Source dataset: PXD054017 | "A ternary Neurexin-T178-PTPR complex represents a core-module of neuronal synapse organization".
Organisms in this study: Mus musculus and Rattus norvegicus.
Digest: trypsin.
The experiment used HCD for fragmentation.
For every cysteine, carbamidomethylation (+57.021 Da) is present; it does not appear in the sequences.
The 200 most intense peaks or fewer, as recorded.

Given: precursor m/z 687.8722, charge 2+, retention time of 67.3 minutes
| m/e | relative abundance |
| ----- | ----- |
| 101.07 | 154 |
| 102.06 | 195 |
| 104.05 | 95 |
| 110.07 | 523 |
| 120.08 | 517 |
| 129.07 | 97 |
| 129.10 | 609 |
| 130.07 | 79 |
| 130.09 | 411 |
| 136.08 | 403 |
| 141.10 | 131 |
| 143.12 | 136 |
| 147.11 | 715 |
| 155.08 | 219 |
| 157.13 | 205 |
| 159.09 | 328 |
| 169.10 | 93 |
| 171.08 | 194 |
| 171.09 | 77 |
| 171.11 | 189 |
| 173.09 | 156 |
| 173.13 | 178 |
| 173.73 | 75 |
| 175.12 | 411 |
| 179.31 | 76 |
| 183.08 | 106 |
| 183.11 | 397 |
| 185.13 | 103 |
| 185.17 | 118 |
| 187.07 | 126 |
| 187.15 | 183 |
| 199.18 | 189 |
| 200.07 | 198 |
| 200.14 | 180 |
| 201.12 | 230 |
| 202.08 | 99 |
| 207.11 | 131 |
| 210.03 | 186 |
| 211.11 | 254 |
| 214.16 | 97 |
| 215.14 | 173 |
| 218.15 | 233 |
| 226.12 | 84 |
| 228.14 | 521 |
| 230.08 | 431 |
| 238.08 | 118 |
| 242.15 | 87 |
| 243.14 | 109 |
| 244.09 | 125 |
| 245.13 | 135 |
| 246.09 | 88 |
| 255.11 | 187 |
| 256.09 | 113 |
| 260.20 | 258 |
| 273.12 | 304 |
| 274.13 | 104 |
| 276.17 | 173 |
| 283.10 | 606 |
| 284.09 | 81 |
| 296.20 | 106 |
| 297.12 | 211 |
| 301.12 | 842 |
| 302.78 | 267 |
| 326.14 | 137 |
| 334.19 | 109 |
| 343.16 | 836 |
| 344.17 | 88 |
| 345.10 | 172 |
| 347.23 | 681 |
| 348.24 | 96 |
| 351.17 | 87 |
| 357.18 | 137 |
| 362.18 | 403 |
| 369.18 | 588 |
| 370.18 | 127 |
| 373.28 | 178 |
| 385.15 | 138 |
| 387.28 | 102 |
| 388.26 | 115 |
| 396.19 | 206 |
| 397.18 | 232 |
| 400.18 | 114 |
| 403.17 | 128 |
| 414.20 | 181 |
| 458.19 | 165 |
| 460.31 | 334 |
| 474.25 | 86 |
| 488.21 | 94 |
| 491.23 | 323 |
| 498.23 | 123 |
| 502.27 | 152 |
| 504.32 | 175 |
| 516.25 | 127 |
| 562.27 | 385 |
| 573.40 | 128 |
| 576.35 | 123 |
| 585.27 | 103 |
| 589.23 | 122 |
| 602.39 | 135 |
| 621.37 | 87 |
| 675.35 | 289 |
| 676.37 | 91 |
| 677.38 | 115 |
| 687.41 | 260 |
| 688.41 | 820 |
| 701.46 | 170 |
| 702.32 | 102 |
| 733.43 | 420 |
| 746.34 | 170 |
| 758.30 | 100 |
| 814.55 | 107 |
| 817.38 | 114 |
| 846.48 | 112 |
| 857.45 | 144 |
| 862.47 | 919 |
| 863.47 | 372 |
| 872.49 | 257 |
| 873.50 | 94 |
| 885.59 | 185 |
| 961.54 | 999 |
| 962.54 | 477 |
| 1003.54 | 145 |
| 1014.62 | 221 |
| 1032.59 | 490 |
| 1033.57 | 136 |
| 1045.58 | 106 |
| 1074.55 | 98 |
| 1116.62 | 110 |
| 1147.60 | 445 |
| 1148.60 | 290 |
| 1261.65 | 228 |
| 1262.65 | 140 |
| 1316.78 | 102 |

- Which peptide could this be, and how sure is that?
  INDAVECLLSLK
ID confidence: high
Runners-up: none in contention

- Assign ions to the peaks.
  imm(E) 102.06
y_1-H2O 129.10
y_1-NH3 130.09
y_1 147.11
a_2 200.14
b_2-NH3 211.11
b_2 228.14
y_2 260.20
int(NDA) 301.12
b_3-NH3 326.14
b_3 343.16
b_3 M+1 344.17
y_3 347.23
y_3 M+1 348.24
int(ECL-H2O) 385.15
b_4-H2O 396.19
b_4-NH3 397.18
int(NDAV) 400.18
int(ECL) 403.17
b_4 414.20
y_4 460.31
int(ECLL) 516.25
y_5 573.40
y_6 733.43
y_7 862.47
y_7 M+1 863.47
y_8 961.54
y_8 M+1 962.54
y_9 1032.59
y_10 1147.60
y_10 M+1 1148.60
y_11 1261.65
y_11 M+1 1262.65